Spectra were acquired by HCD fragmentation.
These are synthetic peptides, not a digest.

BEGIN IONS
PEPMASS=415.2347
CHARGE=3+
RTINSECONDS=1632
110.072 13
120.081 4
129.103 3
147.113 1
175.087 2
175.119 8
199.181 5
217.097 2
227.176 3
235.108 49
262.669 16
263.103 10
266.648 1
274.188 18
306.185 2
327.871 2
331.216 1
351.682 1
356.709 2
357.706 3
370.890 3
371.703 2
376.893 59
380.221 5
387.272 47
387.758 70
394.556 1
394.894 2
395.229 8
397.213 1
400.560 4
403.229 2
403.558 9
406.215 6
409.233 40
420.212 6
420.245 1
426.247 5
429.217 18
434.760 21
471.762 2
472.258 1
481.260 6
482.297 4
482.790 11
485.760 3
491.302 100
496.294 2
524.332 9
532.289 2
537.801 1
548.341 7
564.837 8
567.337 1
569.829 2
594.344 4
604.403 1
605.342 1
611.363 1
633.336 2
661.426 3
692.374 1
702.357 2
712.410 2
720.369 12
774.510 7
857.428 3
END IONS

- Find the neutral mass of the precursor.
  (m/z − 1.00728) × 3 = 1242.682 Da.

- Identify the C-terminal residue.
  R, arginine.

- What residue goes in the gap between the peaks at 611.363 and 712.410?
  With a residue mass of 101.048, threonine (T) matches the gap of 101.047.

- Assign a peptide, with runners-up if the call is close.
  DFIRTSHLVR
Confidence in the match: 99%
Not ruled out: nothing close

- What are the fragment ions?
  175.119 y1, 274.188 y2, 387.272 y3, 524.332 y4, 262.669 y4++, 611.363 y5, 306.185 y5++, 712.410 y6, 356.709 y6++, 434.760 y7++, 491.302 y8++, 327.871 y8+++, 564.837 y9++, 376.893 y9+++, 263.103 b2, 532.289 b4, 266.648 b4++, 633.336 b5, 720.369 b6, 857.428 b7, 429.217 b7++, 485.760 b8++, 426.247 y7-NH3++, 482.297 y8-H2O++, 482.790 y8-NH3++, 702.357 b6-H2O, 351.682 b6-H2O++, 420.212 b7-H2O++, 235.108 a2, 605.342 a5, 692.374 a6, 409.233 parent-H2O+++, 110.072 immonium H, 120.081 immonium F